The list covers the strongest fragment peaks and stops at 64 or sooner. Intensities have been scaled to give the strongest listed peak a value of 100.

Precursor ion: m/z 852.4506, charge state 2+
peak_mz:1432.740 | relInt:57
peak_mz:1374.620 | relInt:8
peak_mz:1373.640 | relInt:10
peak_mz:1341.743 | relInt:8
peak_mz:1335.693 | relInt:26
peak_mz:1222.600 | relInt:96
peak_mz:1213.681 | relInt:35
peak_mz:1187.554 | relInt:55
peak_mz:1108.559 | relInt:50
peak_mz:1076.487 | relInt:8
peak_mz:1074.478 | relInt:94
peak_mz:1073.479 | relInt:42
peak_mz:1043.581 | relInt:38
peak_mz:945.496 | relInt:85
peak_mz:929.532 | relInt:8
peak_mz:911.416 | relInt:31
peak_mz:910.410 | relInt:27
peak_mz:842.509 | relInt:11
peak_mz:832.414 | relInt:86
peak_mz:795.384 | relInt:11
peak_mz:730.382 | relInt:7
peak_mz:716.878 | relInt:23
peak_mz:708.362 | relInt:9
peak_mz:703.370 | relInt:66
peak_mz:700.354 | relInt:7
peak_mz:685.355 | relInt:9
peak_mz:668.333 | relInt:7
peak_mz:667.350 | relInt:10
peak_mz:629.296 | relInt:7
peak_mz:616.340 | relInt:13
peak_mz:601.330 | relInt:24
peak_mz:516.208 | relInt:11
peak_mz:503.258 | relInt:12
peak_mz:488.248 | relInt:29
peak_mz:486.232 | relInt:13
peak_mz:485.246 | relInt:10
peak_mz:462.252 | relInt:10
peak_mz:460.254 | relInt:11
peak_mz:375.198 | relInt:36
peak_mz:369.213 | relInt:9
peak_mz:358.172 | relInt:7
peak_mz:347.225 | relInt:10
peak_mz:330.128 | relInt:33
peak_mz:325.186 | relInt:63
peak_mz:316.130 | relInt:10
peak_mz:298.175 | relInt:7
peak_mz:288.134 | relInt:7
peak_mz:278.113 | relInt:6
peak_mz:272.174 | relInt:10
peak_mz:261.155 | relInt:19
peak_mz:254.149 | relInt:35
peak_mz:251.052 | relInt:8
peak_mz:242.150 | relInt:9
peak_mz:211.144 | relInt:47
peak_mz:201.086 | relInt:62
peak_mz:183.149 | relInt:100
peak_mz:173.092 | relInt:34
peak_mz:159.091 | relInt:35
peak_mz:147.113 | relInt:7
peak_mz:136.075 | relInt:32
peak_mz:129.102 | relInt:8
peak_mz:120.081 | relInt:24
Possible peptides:
1. ASLPINYIESLQNNK (very high)
Modified residues: none | Formula: C75H122N20O25 | Theoretical neutral mass: 1702.8890 Da | Cleavages seen: 12 of 14 | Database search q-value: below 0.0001 | Observed mass: 1702.887 Da
Ions assigned: 147.113 (y(1)), 261.155 (y(2)), 375.198 (y(3)), 503.258 (y(4)), 616.340 (y(5)), 703.370 (y(6)), 832.414 (y(7)), 945.496 (y(8)), 1108.559 (y(9)), 1222.600 (y(10)), 1335.693 (y(11)), 1432.740 (y(12)), 716.878 (y(12)++), 369.213 (b(4)), 129.102 (y(1)-H2O), 358.172 (y(3)-NH3), 485.246 (y(4)-H2O), 486.232 (y(4)-NH3), 685.355 (y(6)-H2O), 708.362 (y(12)-NH3++), 254.149 (b(3)-H2O), 183.149 (internal-LP-CO), 211.144 (internal-LP), 242.150 (internal-LQ), 278.113 (internal-NY), 298.175 (internal-SLP), 325.186 (internal-PIN), 488.248 (internal-PINY), 601.330 (internal-PINYI), 136.075 (immonium Y)

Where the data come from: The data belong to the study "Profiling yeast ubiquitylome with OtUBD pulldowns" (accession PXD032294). Source organism: Saccharomyces cerevisiae. Sample conditions: material: whole cell lysate, affinity pulldown eluate; medium: YPD; time: mid-exponential phase. Proteolysis: trypsin. Spectra from Q Exactive.